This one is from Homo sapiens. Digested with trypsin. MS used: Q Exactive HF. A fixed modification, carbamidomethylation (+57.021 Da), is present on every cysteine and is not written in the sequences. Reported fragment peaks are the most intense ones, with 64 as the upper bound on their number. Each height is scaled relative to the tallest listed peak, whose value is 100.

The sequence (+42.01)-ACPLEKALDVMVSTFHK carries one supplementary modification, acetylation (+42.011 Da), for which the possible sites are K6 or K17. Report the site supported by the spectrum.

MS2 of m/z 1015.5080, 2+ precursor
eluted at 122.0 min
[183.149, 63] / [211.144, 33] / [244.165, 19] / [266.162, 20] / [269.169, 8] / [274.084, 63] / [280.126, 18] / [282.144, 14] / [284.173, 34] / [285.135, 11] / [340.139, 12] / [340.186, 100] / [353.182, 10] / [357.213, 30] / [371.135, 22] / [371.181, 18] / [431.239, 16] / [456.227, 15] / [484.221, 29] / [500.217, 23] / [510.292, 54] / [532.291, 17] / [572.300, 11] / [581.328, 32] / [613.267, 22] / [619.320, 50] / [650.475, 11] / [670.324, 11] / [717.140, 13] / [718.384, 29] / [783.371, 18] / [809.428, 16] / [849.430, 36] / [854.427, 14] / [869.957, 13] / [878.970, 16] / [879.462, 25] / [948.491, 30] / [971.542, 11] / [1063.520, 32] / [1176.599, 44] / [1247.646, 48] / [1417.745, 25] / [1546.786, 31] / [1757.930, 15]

It sits on K6: (+42.01)-ACPLEK(+42.01)ALDVMVSTFHK. Localization to K6 is in line with y5 at 619.320, y10 at 1176.599 and y11 at 1247.646; localization to K17 is not.

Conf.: confident, 99%
Ion assignments:
internal PL-CO	183.149
internal PL	211.144
y2-H2O	266.162
b2	274.084
y2	284.173
internal FH	285.135
internal PLE	340.186
b3	371.135
y3	431.239
a4	456.227
b4	484.221
internal CPLE	500.217
internal PLEK(+42.01)	510.292
y4	532.291
internal PLEK(+42.01)A	581.328
b5	613.267
y5	619.320
y6	718.384
b6	783.371
y7	849.430
y15-H2O++	869.957
y15++	878.970
y8	948.491
y9	1063.520
y10	1176.599
y11	1247.646
y12	1417.745
y13	1546.786